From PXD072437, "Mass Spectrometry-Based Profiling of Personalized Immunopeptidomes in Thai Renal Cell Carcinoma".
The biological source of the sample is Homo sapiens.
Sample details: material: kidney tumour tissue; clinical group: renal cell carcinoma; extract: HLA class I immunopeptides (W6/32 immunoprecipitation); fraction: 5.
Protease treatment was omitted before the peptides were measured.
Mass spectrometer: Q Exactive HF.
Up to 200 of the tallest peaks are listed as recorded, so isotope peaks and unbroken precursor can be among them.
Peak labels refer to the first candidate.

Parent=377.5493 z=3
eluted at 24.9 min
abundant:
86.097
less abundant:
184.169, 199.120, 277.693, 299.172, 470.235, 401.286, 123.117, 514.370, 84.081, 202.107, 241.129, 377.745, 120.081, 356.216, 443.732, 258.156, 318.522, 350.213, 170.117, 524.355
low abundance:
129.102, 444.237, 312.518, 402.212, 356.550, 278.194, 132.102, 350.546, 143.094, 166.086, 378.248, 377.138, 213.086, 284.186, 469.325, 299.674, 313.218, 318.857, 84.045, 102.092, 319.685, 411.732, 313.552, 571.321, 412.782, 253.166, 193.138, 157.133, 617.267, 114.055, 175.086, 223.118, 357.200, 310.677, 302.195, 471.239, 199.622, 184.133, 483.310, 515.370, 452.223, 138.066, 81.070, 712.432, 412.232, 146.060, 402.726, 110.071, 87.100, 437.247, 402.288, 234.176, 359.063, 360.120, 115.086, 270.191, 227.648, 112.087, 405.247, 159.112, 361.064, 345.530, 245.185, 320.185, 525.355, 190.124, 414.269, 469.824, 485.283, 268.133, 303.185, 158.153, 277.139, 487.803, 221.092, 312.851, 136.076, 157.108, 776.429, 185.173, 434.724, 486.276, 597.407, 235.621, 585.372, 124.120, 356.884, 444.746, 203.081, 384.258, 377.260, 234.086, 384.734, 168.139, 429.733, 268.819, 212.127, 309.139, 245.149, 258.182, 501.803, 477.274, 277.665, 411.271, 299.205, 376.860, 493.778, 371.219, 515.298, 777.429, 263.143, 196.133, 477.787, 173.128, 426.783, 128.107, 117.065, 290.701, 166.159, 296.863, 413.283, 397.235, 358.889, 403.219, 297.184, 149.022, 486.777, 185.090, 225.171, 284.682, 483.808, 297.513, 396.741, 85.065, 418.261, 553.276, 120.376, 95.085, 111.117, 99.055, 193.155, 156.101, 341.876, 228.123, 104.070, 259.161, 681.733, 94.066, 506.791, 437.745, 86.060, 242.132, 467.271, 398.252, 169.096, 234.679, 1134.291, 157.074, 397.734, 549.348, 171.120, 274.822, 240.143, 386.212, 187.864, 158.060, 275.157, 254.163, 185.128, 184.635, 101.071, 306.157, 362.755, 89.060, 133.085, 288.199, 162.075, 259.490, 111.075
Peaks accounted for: 86.097 is Imm-L/I, 87.100 is Imm-L/I isotope, 112.087 is Imm-R-NH3, 132.102 is y1, 235.621 is b4++, 240.143 is b2-H2O, 241.129 is b2-NH3, 242.132 is b2-NH3 isotope, 245.185 is y2, 258.156 is b2, 259.161 is b2 isotope, 309.139 is b5++, 356.216 is precursor-CH4SO+++, 356.550 is precursor-CH4SO+++ isotope, 356.884 is precursor-CH4SO+++ 2nd isotope, 360.120 is PDM(ox) internal, 384.258 is y3-NH3, 401.286 is y3, 402.288 is y3 isotope, 405.247 is y7-CH4SO++, 434.724 is b7-H2O++, 437.247 is y7++, 437.745 is y7++ isotope, 443.732 is b7++, 444.237 is b7++ isotope, 444.746 is b7++ 2nd isotope, 452.223 is b4-H2O, 470.235 is b4, 471.239 is b4 isotope, 514.370 is y4, 515.298 is y8++, 515.370 is y4 isotope, 553.276 is b5-CH4SO, 597.407 is y5-CH4SO, 617.267 is b5, 712.432 is y6-CH4SO, 776.429 is y6, 777.429 is y6 isotope
Candidates:
#1 TRPDM(ox)IRIL: 99%
PTMs: oxidation on M5
Formula: C48H87N15O14S
Precursor error: -1.5 ppm
Matched intensity: 31%
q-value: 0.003
Source protein: Protein DOP1A (DOP1A, Q5JWR5)
Taxon: Homo sapiens
Measured neutral mass: 1129.626 Da
Order not fixed by the main ion series: none